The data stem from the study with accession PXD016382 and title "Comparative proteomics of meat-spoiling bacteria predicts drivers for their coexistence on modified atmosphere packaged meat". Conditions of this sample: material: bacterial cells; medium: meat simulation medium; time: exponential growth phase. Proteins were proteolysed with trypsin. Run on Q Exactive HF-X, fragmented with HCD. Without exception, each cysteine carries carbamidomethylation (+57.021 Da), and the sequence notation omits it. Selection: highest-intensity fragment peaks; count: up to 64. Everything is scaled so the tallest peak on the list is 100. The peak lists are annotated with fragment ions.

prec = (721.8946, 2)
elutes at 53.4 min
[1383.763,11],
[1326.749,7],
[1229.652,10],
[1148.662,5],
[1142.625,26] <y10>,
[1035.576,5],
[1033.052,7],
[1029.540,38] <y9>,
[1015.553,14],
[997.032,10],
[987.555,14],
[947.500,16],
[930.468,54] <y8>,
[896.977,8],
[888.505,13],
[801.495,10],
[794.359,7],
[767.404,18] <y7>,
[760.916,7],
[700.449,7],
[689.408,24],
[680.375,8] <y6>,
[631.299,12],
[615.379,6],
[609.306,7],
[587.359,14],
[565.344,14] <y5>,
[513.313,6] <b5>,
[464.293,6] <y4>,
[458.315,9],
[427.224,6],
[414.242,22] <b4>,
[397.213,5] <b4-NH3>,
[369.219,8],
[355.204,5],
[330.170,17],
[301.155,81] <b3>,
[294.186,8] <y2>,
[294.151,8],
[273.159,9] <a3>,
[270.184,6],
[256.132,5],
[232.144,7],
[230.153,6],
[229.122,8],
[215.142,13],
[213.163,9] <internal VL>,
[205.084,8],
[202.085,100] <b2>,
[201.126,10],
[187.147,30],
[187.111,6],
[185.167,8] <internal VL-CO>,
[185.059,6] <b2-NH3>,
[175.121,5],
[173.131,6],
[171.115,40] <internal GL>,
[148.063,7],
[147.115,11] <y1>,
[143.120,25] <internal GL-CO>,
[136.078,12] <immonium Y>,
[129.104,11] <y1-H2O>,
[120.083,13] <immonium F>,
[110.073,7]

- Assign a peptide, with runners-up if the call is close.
  SNVLVYSDTGLFK (prob. 0.90)

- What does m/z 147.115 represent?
  For m/z 147.115, the assignment is y1: the last residue (K), charge 1+.